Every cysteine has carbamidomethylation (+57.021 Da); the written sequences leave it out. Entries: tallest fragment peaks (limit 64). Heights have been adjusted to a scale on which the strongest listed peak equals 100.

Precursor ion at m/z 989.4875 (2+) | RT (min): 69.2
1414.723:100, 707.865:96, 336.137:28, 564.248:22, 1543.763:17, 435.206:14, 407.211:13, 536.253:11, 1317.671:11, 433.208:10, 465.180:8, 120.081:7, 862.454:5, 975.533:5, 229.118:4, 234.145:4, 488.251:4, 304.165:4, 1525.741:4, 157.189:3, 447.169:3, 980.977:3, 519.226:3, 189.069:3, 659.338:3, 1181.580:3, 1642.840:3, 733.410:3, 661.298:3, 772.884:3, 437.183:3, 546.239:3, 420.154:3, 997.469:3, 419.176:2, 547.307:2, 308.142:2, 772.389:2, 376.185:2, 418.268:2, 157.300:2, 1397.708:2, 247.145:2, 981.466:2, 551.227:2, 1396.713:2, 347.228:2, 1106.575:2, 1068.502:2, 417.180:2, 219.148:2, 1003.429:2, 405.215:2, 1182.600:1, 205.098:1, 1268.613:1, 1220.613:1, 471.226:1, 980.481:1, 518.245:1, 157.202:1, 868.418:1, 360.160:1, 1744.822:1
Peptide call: MGFVEPPNMIESVEALSK (confidence 99%)
Elemental formula: C87H140N20O28S2
Matched intensity: 88%
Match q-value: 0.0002
Protein: Pre-mRNA-splicing factor cwf18 (cwf18, Q9UU80)
Position in protein: 53-70
Precursor neutral mass: 1976.960 Da
Order taken from the database: M1-G2, S12-V13, S17-K18
Fragment assignments:
* 1414.72 = y13
* 707.87 = y13^2
* 336.14 = b3
* 564.25 = b5
* 1543.76 = y14
* 435.21 = b4
* 407.21 = a4
* 536.25 = a5
* 1317.67 = y12
* 433.21 = GFVE internal
* 120.08 = imm F
* 862.45 = y8
* 975.53 = y9
* 229.12 = VE internal
* 234.15 = y2
* 304.17 = GFV internal
* 1525.74 = y14-H2O
* 980.98 = p-NH3^2
* 189.07 = b2
* 659.34 = y12^2
* 1642.84 = y15
* 733.41 = y7
* 661.30 = b6
* 772.88 = y14^2 iso1
* 546.24 = b5-H2O
* 547.31 = y5
* 308.14 = a3
* 772.39 = y14^2
* 376.19 = FVE internal
* 418.27 = y4
* 1397.71 = y13-NH3
* 247.15 = FV internal
* 1396.71 = y13-H2O
* 347.23 = y3
* 1106.58 = y10
* 219.15 = FV-CO internal
* 1003.43 = b9
* 205.10 = GF internal
* 1220.61 = y11
* 980.48 = p-H2O^2
* 1744.82 = b16

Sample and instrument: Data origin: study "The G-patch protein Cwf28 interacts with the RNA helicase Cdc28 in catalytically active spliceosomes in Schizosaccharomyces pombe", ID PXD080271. Biological source: Schizosaccharomyces pombe. The sample: strain: h- cwf28-TAP::KanMX4; genotype: Cwf28 C-terminally TAP-tagged; material: tandem affinity purification eluate from cells; treatment: bait: Cwf28-TAP; medium: YE + 5S, 32 °C; extract: tandem affinity purification, tryptic digest. Enzyme used for proteolysis: trypsin. Spectra from LTQ Orbitrap Elite, fragmentation method HCD.